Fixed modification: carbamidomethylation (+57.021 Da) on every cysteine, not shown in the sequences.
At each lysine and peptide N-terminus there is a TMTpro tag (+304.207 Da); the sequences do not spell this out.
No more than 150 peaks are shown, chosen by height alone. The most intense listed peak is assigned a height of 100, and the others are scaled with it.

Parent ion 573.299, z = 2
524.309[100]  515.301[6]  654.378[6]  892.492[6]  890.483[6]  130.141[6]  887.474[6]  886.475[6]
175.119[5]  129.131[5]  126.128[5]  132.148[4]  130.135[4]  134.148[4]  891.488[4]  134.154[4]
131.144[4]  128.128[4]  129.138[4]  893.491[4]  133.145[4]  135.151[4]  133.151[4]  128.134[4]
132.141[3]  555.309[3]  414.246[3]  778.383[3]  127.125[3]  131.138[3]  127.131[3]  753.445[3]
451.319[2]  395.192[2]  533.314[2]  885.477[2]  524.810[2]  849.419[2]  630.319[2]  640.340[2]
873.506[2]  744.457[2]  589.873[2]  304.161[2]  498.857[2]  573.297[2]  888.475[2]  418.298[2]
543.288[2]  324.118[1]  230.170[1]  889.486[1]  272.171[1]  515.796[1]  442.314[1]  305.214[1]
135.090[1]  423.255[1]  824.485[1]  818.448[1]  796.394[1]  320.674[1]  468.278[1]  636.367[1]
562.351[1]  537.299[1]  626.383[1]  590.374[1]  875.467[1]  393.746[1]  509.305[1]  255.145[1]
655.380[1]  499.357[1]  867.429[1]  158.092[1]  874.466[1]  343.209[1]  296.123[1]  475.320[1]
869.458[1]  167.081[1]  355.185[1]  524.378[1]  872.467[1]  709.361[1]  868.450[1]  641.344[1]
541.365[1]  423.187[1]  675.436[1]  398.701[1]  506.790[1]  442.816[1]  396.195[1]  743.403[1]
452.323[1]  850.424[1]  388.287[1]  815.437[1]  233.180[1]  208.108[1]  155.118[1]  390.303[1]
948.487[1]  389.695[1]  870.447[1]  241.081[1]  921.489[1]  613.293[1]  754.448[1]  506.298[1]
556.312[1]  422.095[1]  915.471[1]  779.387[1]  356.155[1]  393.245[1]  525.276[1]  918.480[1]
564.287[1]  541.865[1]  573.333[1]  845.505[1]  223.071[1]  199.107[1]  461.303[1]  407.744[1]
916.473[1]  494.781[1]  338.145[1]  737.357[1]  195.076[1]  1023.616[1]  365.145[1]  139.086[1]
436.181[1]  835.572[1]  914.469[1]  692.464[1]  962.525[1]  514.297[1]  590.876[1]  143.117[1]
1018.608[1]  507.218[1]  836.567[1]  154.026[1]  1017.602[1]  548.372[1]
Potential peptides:
  LGSLS(+79.97)ER: 95%
Formula: C39[13C]7H82N11[15N]2O18P
Monoisotopic mass: 1144.5814 Da
Share of listed intensity explained: 60%
Bonds covered: 6 of 6
Source protein: Perilipin-3 (PLIN3, O60664)
Residues: 239-245
Order taken from the database: none
Peaks accounted for: 175.119 y1, 304.161 y2, 418.298 b1, 475.320 b2, 562.351 b3, 675.436 b4, 158.092 y1-NH3, 630.319 y6-H3PO4, 744.457 b5-H3PO4, 873.506 b6-H3PO4, 390.303 a1, 524.309 prec-H3PO4^2+, 564.287 prec-H2O^2+, 573.297 prec^2+, 305.214 intact tag, 126.128 reporter ion, 127.125 reporter ion, 127.131 reporter ion, 128.128 reporter ion, 128.134 reporter ion, 129.131 reporter ion, 129.138 reporter ion, 130.135 reporter ion, 130.141 reporter ion, 131.138 reporter ion, 131.144 reporter ion, 132.141 reporter ion, 132.148 reporter ion, 133.145 reporter ion, 133.151 reporter ion, 134.148 reporter ion, 134.154 reporter ion, 135.151 reporter ion, 524.810 prec-H3PO4^2+ M+1

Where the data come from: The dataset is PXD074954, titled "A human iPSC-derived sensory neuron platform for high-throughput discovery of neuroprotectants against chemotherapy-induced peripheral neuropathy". The sample under study is from Homo sapiens. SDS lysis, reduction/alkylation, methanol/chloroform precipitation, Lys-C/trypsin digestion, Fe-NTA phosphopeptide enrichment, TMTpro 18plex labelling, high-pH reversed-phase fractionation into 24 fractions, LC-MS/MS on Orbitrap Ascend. Conditions of this sample: run type: fraction series; extract: Fe-NTA phosphopeptide enrichment; fraction: 16. The protease used was trypsin. Mass spectrometer Orbitrap Ascend, fragmentation HCD.